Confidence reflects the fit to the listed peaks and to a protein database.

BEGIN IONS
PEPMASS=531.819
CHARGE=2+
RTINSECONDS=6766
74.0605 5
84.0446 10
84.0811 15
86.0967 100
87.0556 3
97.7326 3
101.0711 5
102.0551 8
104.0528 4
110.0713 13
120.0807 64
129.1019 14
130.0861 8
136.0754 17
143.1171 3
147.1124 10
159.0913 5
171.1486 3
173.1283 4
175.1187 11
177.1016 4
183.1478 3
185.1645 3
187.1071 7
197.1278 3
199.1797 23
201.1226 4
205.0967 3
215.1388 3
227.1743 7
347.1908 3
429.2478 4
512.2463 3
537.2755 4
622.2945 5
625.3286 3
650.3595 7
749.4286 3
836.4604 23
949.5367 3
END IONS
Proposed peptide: ILSVLQSFR - 99%
Explained intensity: 65%
From protein: Kelch repeat and BTB domain-containing protein 3 (Kbtbd3, Q8BHI4)
Organism: Mus musculus
Precursor neutral mass: 1061.623 Da
Residues whose order the peaks leave open: Q6-F8
Interpreted peaks: 86.10 [immonium L/I]; 120.08 [immonium F]; 836.46 [y_7+]; 199.18 [a_2+]; 175.12 [y_1+]; 84.04 [immonium Q-NH3]; 227.17 [b_2+]; 187.11 [int(SV)]; 650.36 [y_5+]; 101.07 [immonium Q]; 173.13 [int(LS-CO)]; 201.12 [int(LS)]; 537.28 [y_4+]; 949.54 [y_8+]; 749.43 [y_6+]

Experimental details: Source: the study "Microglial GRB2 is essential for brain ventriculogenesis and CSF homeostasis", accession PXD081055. Source organism: Mus musculus. Conditions of this sample: material: whole brain; genotype: microglia-specific Grb2 knockout (Cx3cr1-Cre Grb2 fl/fl); health: hydrocephalus. For digestion, trypsin was used. Spectra were acquired by HCD fragmentation; the instrument was Q Exactive Plus.